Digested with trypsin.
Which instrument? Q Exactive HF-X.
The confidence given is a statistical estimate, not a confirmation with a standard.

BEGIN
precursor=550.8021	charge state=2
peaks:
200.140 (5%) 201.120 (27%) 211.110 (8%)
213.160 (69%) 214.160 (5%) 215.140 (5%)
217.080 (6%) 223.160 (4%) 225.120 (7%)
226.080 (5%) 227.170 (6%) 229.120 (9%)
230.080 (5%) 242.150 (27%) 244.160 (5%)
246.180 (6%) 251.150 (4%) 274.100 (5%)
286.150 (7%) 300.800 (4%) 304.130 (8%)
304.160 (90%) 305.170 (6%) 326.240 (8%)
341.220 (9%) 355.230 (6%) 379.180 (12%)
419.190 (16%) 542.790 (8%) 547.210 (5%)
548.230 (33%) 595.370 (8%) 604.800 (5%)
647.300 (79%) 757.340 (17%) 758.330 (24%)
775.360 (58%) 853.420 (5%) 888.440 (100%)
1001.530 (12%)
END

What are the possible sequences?
VLLQVEDER
Probability: 99%

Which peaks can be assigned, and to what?
int VE-H2O (211.11); b2 (213.16); int VE (229.12); int LQ (242.15); y2-H2O (286.15); y2 (304.16); b3 (326.24); int LQV (341.22); y6-H2O(2+) (379.18); y3 (419.19); y4 (548.23); y5 (647.30); y6-H2O (757.34); y6-NH3 (758.33); y6 (775.36); y7 (888.44); y8 (1001.53)

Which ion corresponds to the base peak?
m/z 888.440 is identified as y7, representing the last 7 residues (LQVEDER), charge 1+.

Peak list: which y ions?
y2, y3, y4, y5, y6, y7 and y8.

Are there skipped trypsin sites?
Count: 0.